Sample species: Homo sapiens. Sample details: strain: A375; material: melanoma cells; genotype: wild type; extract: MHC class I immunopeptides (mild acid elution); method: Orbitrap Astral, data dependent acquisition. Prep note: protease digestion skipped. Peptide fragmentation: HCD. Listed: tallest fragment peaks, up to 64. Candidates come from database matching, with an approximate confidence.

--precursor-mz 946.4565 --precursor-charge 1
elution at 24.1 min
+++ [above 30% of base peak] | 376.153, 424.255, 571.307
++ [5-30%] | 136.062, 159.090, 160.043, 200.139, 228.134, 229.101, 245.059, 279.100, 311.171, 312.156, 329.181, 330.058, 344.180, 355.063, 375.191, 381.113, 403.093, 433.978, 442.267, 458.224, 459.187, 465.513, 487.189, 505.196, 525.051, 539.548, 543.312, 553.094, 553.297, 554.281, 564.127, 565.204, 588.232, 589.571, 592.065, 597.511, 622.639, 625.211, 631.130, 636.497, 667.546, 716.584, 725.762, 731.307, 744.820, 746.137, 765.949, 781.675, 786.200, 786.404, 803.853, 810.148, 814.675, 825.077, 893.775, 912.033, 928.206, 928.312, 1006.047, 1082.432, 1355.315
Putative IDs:
- NITLEPME - secure
Modified residues: none
Error: +1.6 ppm
Share of listed intensity explained: 46%
Bonds covered: 5 of 7
Organism: Homo sapiens
Peaks accounted for:
y2: 279.100
y3: 376.153
y4: 505.196
b2: 228.134
b3: 329.181
b4: 442.267
b5: 571.307
y4-H2O: 487.189
b4-H2O: 424.255
b5-H2O: 553.297
b5-NH3: 554.281
a2: 200.139
a5: 543.312
internal-PM: 229.101
internal-TLE: 344.180